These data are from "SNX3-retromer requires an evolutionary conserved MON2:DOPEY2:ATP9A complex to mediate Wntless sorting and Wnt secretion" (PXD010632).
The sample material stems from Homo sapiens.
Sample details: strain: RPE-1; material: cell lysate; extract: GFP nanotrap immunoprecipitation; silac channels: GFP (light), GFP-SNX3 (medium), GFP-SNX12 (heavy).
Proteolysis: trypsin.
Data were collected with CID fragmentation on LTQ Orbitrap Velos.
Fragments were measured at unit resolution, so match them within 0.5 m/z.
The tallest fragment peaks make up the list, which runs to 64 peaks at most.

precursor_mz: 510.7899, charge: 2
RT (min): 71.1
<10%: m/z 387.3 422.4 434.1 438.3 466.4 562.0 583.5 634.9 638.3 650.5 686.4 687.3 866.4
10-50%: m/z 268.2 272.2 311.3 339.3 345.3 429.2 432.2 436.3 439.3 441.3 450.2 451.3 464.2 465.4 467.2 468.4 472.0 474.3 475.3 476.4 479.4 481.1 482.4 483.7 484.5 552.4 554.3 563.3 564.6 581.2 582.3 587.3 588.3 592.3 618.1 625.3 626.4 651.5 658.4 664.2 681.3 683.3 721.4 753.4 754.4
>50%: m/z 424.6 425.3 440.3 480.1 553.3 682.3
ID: GPLAELPSAR(+10) (near certain)
Modified residues: a heavy SILAC label on R10
Formula: C38[13C]6H75N9[15N]4O14
Theoretical neutral mass: 1019.5639 Da
Error: +1.3 ppm
Species: Homo sapiens
Observed mass: 1019.565 Da
Order taken from the database: P7-R10
Ion assignments:
268.2,b(3)
339.3,b(4)
440.3,y(4)
441.3,y(4) isotope
450.2,b(5)-H2O
482.4,y(9)++
553.3,y(5)
554.3,y(5) isotope
563.3,b(6)-H2O
581.2,b(6)
582.3,b(6) isotope
682.3,y(6)
683.3,y(6) isotope
753.4,y(7)
754.4,y(7) isotope
866.4,y(8)